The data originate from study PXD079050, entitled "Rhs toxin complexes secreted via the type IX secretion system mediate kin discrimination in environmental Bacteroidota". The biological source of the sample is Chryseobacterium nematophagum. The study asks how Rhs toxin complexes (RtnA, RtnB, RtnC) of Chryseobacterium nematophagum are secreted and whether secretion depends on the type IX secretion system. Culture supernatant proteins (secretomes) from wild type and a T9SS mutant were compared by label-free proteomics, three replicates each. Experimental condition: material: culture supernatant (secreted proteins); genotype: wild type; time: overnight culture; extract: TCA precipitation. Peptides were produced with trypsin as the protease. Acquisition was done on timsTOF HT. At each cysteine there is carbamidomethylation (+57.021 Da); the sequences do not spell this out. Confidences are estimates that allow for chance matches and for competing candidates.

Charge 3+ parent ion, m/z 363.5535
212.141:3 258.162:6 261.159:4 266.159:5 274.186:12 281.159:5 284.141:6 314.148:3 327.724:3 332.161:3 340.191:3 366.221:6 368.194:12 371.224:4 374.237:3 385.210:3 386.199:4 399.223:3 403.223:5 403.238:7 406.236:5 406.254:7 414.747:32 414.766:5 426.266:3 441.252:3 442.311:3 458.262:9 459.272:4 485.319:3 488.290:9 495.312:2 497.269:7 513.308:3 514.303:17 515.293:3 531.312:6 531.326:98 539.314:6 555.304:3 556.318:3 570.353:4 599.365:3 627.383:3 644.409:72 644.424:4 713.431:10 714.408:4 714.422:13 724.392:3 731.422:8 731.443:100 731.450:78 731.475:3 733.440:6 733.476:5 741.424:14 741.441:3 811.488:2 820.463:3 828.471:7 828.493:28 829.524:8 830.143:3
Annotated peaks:
  261.159 b2
  274.186 y2
  314.148 int FPS-18
  332.161 int FPS
  366.221 y6(2+)
  386.199 y3-17
  403.223 y3
  406.236 y7-17(2+)
  414.747 y7(2+)
  458.262 int SIKE
  488.290 y8(2+)
  513.308 y4-18
  514.303 y4-17
  531.326 y4
  627.383 y5-17
  644.409 y5
  713.431 y6-18
  714.408 y6-17
  731.443 y6
  828.493 y7
Peptide call: IFPSIKEVR (confidence 0.99)
Formula: C51H85N13O13 | Monoisotopic mass: 1087.6390 Da | Precursor error: -0.3 ppm | Share of listed intensity explained: 60% | Stretches of unproven order: V8-R9